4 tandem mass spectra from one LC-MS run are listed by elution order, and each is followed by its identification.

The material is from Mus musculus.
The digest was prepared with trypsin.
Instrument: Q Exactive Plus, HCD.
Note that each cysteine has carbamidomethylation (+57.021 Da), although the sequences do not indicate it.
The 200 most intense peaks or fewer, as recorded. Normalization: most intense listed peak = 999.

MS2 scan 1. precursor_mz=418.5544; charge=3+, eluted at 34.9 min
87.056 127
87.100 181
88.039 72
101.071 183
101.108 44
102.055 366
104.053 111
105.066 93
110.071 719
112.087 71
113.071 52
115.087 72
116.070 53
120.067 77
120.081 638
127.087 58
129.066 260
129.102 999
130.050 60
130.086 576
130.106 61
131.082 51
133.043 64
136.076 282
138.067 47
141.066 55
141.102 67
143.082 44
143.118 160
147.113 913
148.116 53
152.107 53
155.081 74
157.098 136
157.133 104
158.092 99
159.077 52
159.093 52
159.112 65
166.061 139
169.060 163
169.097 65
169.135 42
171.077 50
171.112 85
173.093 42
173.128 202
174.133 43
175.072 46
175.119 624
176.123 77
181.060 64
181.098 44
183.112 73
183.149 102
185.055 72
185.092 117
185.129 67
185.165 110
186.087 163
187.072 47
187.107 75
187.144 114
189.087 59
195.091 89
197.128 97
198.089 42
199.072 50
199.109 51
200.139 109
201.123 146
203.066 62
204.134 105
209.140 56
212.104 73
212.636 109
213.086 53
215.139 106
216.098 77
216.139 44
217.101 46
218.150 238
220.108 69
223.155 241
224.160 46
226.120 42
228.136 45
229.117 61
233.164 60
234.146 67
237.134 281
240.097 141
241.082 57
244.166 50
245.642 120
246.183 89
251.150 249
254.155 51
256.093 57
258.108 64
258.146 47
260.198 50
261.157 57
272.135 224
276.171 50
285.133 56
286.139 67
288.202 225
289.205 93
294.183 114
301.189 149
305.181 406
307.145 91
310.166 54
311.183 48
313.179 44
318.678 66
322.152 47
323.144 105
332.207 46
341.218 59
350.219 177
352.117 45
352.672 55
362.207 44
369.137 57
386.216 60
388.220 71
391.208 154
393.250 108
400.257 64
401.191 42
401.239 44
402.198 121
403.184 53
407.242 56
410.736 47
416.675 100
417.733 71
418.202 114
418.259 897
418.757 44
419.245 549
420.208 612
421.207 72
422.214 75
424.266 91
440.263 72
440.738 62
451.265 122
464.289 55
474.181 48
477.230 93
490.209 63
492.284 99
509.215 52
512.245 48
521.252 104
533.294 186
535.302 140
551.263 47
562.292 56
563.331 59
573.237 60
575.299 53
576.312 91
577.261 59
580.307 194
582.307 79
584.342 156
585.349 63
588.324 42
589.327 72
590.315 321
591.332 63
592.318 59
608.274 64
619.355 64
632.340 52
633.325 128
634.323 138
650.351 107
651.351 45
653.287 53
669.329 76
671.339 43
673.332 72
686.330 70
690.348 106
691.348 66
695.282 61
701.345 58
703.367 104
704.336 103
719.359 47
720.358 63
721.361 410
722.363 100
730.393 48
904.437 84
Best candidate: LVHGQEGLDSAK (confident, 99%)
Peak labels: 88.039 -> imm D; 101.071 -> imm Q; 101.108 -> imm K; 102.055 -> imm E; 110.071 -> imm H; 129.102 -> y1-H2O; 130.086 -> y1-NH3; 130.106 -> y1-H2O M+1; 147.113 -> y1; 148.116 -> y1 M+1; 185.165 -> a2; 200.139 -> y2-H2O; 201.123 -> y2-NH3; 218.150 -> y2; 258.146 -> y5-H2O++; 286.139 -> GLD internal; 305.181 -> y3; 323.144 -> HGQ internal; 332.207 -> b3-H2O; 350.219 -> b3; 352.672 -> b7-NH3++; 402.198 -> y4-H2O; 403.184 -> y4-NH3; 407.242 -> b4; 420.208 -> y4; 421.207 -> y4 M+1; 422.214 -> VHGQ internal; 512.245 -> y10-H2O++; 521.252 -> y10++; 533.294 -> y5; 535.302 -> b5; 590.315 -> y6; 701.345 -> y7-H2O; 704.336 -> b7-NH3; 719.359 -> y7; 721.361 -> b7; 722.363 -> b7 M+1; 904.437 -> y9

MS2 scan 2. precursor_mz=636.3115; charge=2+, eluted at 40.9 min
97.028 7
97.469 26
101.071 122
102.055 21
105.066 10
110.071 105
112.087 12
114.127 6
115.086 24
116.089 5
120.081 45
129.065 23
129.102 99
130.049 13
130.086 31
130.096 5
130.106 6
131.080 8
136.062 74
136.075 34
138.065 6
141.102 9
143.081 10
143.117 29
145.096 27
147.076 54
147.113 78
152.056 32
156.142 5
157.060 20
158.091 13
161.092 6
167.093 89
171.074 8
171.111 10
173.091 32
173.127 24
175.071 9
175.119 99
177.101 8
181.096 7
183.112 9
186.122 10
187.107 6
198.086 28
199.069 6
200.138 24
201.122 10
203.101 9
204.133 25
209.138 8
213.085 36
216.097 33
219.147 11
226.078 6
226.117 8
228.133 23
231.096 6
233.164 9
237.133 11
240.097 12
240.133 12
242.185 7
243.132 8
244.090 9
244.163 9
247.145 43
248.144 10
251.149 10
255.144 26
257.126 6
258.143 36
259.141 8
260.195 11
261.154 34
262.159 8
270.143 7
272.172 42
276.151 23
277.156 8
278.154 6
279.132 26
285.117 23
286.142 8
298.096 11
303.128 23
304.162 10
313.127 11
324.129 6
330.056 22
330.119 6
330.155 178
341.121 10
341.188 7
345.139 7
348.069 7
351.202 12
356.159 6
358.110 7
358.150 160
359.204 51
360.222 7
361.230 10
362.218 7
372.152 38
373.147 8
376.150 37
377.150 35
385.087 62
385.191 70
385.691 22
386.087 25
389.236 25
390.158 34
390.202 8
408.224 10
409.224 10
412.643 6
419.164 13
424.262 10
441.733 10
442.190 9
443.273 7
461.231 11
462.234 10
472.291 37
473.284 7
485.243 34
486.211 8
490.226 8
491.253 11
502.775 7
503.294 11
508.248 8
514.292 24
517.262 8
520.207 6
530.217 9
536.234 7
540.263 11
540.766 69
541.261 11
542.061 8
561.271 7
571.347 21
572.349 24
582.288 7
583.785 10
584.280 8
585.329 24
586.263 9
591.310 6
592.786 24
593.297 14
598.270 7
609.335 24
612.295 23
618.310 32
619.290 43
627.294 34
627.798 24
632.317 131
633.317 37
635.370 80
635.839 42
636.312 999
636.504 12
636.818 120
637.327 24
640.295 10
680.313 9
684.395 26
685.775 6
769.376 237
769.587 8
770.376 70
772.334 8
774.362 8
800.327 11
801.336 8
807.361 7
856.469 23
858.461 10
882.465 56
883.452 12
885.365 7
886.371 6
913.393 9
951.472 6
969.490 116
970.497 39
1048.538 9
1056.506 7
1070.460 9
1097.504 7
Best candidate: SSQSLHCLSPR (confident, 99%)
Peak labels: 101.071 -> imm Q; 110.071 -> imm H; 112.087 -> imm R-NH3; 147.076 -> a2; 157.060 -> b2-H2O; 158.091 -> y1-NH3; 175.071 -> b2; 175.119 -> y1; 255.144 -> y2-NH3; 272.172 -> y2; 285.117 -> b3-H2O; 303.128 -> b3; 341.188 -> y3-H2O; 359.204 -> y3; 372.152 -> b4-H2O; 385.191 -> y6++; 385.691 -> y6++ M+1; 390.158 -> b4; 441.733 -> y7++; 472.291 -> y4; 485.243 -> y8++; 486.211 -> b5-NH3; 540.263 -> y9-H2O++; 540.766 -> y9-NH3++; 583.785 -> y10-H2O++; 592.786 -> y10++; 627.294 -> prec-H2O++; 627.798 -> prec-H2O++ M+1; 632.317 -> y5; 633.317 -> y5 M+1; 636.312 -> prec++; 636.818 -> prec++ M+1; 640.295 -> b6; 769.376 -> y6; 770.376 -> y6 M+1; 772.334 -> a7; 800.327 -> b7; 801.336 -> b7 M+1; 882.465 -> y7; 951.472 -> y8-H2O; 969.490 -> y8; 970.497 -> y8 M+1; 1097.504 -> b10

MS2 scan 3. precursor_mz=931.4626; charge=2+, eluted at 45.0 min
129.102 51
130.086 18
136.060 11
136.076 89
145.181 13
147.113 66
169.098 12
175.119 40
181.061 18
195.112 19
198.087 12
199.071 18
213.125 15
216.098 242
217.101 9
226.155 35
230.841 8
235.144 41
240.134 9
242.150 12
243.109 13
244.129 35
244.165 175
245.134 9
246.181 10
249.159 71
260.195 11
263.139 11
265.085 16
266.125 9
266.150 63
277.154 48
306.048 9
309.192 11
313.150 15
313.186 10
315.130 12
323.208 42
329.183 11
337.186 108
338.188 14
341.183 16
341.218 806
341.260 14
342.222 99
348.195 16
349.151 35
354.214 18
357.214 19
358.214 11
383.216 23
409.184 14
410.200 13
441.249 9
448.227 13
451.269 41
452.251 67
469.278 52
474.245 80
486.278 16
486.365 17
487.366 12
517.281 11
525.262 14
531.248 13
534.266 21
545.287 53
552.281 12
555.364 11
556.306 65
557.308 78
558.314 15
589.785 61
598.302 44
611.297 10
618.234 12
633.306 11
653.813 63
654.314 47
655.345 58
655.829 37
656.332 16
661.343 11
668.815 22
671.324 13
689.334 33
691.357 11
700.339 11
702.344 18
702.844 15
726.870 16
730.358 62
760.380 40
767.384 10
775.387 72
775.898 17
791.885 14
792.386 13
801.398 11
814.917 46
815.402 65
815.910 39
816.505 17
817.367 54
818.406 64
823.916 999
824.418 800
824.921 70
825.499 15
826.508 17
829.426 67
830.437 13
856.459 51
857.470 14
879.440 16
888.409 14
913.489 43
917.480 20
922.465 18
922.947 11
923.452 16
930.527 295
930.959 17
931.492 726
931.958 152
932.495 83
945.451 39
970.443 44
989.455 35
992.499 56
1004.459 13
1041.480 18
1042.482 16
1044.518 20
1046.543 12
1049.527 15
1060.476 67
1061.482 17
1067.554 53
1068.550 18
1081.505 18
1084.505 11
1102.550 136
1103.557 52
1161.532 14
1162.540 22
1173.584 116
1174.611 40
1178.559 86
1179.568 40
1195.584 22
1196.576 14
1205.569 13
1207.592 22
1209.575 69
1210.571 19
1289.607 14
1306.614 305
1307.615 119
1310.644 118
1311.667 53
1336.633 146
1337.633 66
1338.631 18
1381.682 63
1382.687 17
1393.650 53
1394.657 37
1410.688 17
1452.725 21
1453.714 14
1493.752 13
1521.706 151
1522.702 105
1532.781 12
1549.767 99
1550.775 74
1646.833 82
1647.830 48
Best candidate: SQPPAAHAGQVYGEQPPK (confident, 99%)
Peak labels: 129.102 -> y1-H2O; 130.086 -> y1-NH3; 136.076 -> imm Y; 147.113 -> y1; 169.098 -> PA internal; 195.112 -> PP internal; 198.087 -> b2-H2O; 199.071 -> b2-NH3; 216.098 -> b2; 217.101 -> b2 M+1; 226.155 -> y2-H2O; 235.144 -> VY-CO internal; 240.134 -> PAA internal; 244.165 -> y2; 263.139 -> VY internal; 266.125 -> HAG internal; 266.150 -> PPA internal; 313.150 -> b3; 315.130 -> GEQ internal; 323.208 -> y3-H2O; 337.186 -> PPAA internal; 338.188 -> PPAA internal M+1; 341.218 -> y3; 342.222 -> y3 M+1; 410.200 -> b4; 448.227 -> PAAHA internal; 451.269 -> y4-H2O; 452.251 -> y4-NH3; 469.278 -> y4; 474.245 -> PPAAH internal; 534.266 -> b6-H2O; 552.281 -> b6; 655.345 -> y6; 655.829 -> y12++; 656.332 -> y12++ M+1; 661.343 -> a7; 671.324 -> b7-H2O; 689.334 -> b7; 691.357 -> y13++; 726.870 -> y14++; 760.380 -> b8; 775.387 -> y15++; 814.917 -> y16-H2O++; 815.402 -> y16-NH3++; 815.910 -> y16-NH3++ M+1; 818.406 -> y7; 823.916 -> y16++; 824.418 -> y16++ M+1; 824.921 -> y16++ M+2; 879.440 -> y17-NH3++; 917.480 -> y8; 922.465 -> prec-H2O++; 922.947 -> prec-NH3++; 923.452 -> prec-NH3++ M+1; 945.451 -> b10; 1044.518 -> b11; 1102.550 -> y10; 1103.557 -> y10 M+1; 1173.584 -> y11; 1207.592 -> b12; 1310.644 -> y12; 1381.682 -> y13; 1382.687 -> y13 M+1; 1393.650 -> b14; 1394.657 -> b14 M+1; 1452.725 -> y14; 1521.706 -> b15; 1522.702 -> b15 M+1; 1549.767 -> y15; 1550.775 -> y15 M+1; 1646.833 -> y16; 1647.830 -> y16 M+1

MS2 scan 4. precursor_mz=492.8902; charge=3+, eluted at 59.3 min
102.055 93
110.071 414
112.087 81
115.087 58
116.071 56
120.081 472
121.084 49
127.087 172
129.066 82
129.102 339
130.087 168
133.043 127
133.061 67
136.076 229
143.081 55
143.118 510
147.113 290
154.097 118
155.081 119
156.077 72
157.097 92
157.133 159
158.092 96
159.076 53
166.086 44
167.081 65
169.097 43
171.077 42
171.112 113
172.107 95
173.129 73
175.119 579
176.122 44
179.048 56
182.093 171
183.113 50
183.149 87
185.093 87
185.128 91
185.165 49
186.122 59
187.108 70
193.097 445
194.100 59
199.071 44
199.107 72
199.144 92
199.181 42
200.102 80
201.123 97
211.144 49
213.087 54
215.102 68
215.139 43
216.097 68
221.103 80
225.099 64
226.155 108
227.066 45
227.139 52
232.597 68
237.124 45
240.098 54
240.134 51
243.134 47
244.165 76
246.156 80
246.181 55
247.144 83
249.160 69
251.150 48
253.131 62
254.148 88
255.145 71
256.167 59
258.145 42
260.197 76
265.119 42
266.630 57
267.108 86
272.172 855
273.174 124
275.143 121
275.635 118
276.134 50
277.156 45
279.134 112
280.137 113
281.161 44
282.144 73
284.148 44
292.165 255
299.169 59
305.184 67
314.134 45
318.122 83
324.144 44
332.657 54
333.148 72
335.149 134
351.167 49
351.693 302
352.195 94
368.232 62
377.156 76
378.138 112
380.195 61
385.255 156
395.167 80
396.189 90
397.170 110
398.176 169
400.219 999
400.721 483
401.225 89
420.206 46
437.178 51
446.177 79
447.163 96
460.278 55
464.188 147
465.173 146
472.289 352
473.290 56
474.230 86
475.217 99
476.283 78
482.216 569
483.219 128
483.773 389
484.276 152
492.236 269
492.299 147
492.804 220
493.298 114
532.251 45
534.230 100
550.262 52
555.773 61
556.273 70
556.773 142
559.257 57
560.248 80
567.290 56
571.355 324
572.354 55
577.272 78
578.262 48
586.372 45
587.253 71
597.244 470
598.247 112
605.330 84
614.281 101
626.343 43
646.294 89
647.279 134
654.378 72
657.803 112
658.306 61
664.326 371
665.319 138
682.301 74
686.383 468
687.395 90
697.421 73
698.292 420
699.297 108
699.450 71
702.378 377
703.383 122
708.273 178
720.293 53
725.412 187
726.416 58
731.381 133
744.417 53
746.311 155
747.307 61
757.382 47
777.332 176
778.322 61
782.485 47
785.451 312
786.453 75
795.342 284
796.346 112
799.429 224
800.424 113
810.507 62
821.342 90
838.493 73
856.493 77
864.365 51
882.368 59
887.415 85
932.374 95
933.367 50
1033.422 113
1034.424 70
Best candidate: QEHSISPTDFCR (confident, 99%)
Peak labels: 102.055 -> imm E; 110.071 -> imm H; 112.087 -> imm R-NH3; 120.081 -> imm F; 121.084 -> imm F M+1; 133.043 -> imm C(cam); 158.092 -> y1-NH3; 175.119 -> y1; 176.122 -> y1 M+1; 232.597 -> b4-H2O++; 240.098 -> b2-H2O; 314.134 -> PTD internal; 318.122 -> y2-NH3; 332.657 -> b6-H2O++; 333.148 -> b6-NH3++; 335.149 -> y2; 377.156 -> b3-H2O; 378.138 -> b3-NH3; 395.167 -> b3; 398.176 -> y6++; 464.188 -> b4-H2O; 465.173 -> b4-NH3; 482.216 -> y3; 483.219 -> y3 M+1; 577.272 -> b5-H2O; 578.262 -> b5-NH3; 597.244 -> y4; 598.247 -> y4 M+1; 698.292 -> y5; 699.297 -> y5 M+1; 777.332 -> y6-H2O; 778.322 -> y6-NH3; 795.342 -> y6; 796.346 -> y6 M+1; 864.365 -> y7-H2O; 882.368 -> y7